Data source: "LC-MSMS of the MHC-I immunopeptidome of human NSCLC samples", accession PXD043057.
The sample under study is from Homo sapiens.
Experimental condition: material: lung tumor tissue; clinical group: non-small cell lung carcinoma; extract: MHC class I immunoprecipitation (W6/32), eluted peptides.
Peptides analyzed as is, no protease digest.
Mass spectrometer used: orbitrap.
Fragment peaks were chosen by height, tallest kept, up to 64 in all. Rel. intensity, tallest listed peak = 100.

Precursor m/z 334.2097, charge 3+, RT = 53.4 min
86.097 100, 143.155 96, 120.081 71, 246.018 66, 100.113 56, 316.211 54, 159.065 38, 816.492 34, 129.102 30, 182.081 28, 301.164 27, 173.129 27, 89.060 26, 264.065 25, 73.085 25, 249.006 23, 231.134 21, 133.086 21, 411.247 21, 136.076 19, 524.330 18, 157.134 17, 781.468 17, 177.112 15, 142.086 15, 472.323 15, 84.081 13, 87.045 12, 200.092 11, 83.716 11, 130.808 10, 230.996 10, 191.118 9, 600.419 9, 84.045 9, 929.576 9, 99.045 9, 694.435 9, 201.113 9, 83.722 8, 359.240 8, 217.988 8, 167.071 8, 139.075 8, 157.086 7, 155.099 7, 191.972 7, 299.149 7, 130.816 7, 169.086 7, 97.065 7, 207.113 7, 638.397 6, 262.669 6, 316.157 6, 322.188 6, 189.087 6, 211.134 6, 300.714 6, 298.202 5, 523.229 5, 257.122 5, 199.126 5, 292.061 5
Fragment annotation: immonium L/I at 86.097, y7 at 816.492, a2 at 157.134, y4 at 472.323, immonium K-NH3 at 84.081, y5 at 600.419, immonium E-H2O at 84.045, y8 at 929.576, y3 at 359.240, y5++ at 300.714
Top candidate: ALSEKLARL (prob. 99%)
Calculated mass: 999.6077 Da
Matched intensity: 18%
Backbone bonds with an ion: 5 of 8
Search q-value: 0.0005
Protein: HAUS augmin-like complex subunit 1 (HAUS1, Q96CS2)
Residues: 219-227
Protein's organism: Homo sapiens
Neutral mass: 999.607 Da